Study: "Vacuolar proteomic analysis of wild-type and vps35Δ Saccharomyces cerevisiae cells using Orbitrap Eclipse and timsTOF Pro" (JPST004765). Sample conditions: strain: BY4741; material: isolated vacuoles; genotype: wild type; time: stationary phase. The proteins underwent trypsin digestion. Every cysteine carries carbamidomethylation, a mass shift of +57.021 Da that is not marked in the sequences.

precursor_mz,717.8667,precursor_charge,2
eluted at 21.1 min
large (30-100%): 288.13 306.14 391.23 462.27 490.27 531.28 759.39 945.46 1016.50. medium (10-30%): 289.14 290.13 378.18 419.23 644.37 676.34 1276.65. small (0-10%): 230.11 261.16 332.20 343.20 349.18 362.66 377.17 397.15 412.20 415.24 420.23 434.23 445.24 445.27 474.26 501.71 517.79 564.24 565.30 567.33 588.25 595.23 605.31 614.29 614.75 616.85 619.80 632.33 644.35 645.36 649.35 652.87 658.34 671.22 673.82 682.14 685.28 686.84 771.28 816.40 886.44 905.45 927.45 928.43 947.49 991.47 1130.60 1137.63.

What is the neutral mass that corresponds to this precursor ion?
1433.719 Da [(m/z − 1.00728) × 2].

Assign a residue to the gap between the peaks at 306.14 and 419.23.
The gap comes to 113.09. The residue that fits is leucine or isoleucine (L/I), residue mass 113.08.

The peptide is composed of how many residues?
Residue count: 13.

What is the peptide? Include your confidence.
GTFIAWDLPTGEK
Posterior probability: 0.99
Alternative assignments: n/a

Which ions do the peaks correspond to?
internal FI at 261.16; b3-H2O at 288.13; b3 at 306.14; internal FIA at 332.20; a4 at 391.23; b4 at 419.23; y4 at 434.23; a5 at 462.27; b5 at 490.27; y5 at 531.28; y10^2 at 565.30; y6 at 644.37; b6-H2O at 658.34; b6 at 676.34; y7 at 759.39; b8-H2O at 886.44; y8-H2O at 927.45; y8-NH3 at 928.43; y8 at 945.46; y9 at 1016.50; y11 at 1276.65

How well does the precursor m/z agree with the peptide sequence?
m/z (calc) = 717.8668; error = -0.2 ppm.

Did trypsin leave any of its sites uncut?
It has none.

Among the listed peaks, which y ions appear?
y4, y5, y6, y7, y8, y9, y10 and y11.